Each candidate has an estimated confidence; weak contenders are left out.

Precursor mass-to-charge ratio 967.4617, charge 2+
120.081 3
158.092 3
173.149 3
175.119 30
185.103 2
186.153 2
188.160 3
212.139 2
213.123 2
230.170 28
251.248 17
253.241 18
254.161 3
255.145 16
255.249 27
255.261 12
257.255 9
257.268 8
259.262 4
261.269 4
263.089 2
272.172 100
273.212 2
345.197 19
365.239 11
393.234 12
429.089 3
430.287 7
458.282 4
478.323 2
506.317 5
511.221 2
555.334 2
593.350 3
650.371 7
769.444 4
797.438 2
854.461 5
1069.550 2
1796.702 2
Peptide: [TMT6plex]-YLSGFGNEFSSEDPR
Confidence: high
Other candidates: none
Modifications: a TMT 6/10/11-plex tag on the N-terminus | Elemental formula: C83[13C]4H125N20[15N]O29 | Theoretical neutral mass: 1932.9057 Da | Error: +1.6 ppm | Explained intensity: 60% | Cleavages seen: 8 of 14 | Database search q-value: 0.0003 | Protein: Homogentisate 1,2-dioxygenase (A0A3Q2CKA6) | Position in protein: 6-20 | Neutral mass: 1932.909 Da | Stretches of unproven order: N7-D13
Identified fragments: 175.119 [y1+ +R], 272.172 [y2+ +P], 393.234 [b1+ +[TMT6plex]-Y], 506.317 [b2+ +L], 593.350 [b3+ +S], 650.371 [b4+ +G], 797.438 [b5+ +F], 854.461 [b6+ +G], 158.092 [y1-NH3+], 254.161 [y2-H2O+], 255.145 [y2-NH3+], 365.239 [a1+], 478.323 [a2+], 769.444 [a5+], 120.081 [imm(F)], 230.170 [whole tag]

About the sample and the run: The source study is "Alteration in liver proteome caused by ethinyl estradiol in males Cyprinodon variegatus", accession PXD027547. Sample source (organism): Cyprinodon variegatus. Sample conditions: run type: fraction series; material: liver; sex: male; TMT mix: 5 ethinyl estradiol 100 ng/L pools and 5 solvent control (DMSO) pools; time: 7 days exposure. The enzyme used for digestion was trypsin. Instrument: LTQ Orbitrap Elite.